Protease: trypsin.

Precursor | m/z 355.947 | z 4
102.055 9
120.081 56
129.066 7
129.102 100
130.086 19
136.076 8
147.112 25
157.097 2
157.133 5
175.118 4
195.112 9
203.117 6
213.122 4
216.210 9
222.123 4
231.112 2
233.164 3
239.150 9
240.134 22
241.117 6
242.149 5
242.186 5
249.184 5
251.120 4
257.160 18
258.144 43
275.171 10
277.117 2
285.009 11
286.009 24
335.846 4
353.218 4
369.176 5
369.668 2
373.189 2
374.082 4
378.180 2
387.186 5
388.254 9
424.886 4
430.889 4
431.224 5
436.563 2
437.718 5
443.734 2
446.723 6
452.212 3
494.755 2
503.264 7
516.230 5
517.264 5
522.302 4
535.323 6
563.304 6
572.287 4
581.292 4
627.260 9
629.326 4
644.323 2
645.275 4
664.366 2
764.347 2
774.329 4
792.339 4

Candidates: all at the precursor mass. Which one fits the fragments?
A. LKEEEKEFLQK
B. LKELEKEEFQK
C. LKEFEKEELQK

A (LKEEEKEFLQK). Matched b and y fragment ions: 9 for A, 4 for B and 6 for C.

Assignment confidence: near certain
Peak annotations:
  102.06 imm E
  120.08 imm F
  129.10 y_1-18
  130.09 y_1-17
  147.11 y_1
  242.19 b_2
  257.16 y_2-18
  258.14 y_2-17
  275.17 y_2
  353.22 b_3-18
  369.18 int(KEE-18)
  387.19 int(KEE)
  388.25 y_3
  436.56 y_10(3+)
  443.73 b_7(2+)
  516.23 int(KEEE)
  517.26 b_8(2+)
  535.32 y_4
  581.29 y_9-18(2+)
  664.37 y_5